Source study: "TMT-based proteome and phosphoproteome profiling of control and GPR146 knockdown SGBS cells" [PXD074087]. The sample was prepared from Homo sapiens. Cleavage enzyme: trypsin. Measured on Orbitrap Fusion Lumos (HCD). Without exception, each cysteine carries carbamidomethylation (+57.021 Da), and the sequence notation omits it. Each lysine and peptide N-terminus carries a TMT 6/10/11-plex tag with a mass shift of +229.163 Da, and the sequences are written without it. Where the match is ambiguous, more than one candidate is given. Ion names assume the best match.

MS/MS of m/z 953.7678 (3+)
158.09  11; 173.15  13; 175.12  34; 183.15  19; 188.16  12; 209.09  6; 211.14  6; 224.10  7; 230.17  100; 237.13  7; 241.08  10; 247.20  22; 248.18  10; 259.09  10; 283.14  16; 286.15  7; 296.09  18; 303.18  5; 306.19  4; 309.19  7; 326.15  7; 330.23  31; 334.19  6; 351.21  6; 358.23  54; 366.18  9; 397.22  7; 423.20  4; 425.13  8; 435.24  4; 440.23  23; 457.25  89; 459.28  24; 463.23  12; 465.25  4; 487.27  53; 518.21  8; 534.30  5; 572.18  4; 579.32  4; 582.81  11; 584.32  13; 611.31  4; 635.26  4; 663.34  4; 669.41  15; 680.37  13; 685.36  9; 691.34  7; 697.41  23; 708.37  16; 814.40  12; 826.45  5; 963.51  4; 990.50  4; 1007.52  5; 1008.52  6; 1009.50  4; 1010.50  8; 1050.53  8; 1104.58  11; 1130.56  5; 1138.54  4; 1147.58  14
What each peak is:
175.12: y1+ +R
303.18: y2+ +Q
457.25: y4+ +PG
685.36: y6+ +VE
814.40: y7+ +E
582.81: y10++ +PPR
358.23: b1+ +Q
487.27: b2+ +E
584.32: b3+ +P
697.41: b4+ +I
826.45: b5+ +E
158.09: y1-NH3+
286.15: y2-NH3+
440.23: y4-NH3+
1050.53: y9-NH3+
1147.58: y10-NH3+
1010.50: b7-H3PO4+
330.23: a1+
459.28: a2+
669.41: a4+
183.15: int. PI-CO
211.14: int. PI
241.08: int. EE-H2O
259.09: int. EE
283.14: int. PGQ
351.21: int. PPR
579.32: int. PPREV
611.31: int. PREVE
708.37: int. PPREVE
230.17: intact tag
Candidate: QEPIES[Phospho]DEEEAEPPREVEPGQR
Confidence: firm, 99%
Formula: C113[13C]4H185N31[15N]O49P
Mass error: +0.2 ppm
Intensity explained: 71%
Bonds covered: 11 of 21
Protein match: Histone deacetylase 4 (HDAC4, P56524)
Organism: Homo sapiens
Order not shown by the fragments: S6-E12, P13-R15, V17-E18, P19-G20